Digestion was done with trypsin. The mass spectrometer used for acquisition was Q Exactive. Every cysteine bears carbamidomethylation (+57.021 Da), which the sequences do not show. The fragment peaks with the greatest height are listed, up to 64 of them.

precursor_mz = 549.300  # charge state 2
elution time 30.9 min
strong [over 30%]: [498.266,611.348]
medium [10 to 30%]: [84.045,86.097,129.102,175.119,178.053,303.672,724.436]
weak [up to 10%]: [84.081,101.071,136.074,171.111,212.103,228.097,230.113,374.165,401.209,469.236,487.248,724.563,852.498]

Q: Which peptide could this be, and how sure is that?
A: SGTQLLPPER - 99%

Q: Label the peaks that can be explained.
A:
- 84.045: E-18 immonium
- 86.097: L/I immonium
- 101.071: Q immonium
- 175.119: y1
- 212.103: internal TQ-18
- 228.097: b3-18
- 230.113: internal TQ
- 374.165: b4
- 401.209: y3
- 469.236: b5-18
- 487.248: b5
- 498.266: y4
- 611.348: y5
- 724.436: y6
- 852.498: y7

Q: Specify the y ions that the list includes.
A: y1, y3, y4, y5, y6 and y7.

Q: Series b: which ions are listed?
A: b4 and b5.

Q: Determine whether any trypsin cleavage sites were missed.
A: Count: 0.

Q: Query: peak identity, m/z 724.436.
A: The peak at m/z 724.436 belongs to y6, i.e. the last 6 residues (LLPPER), charge 1+.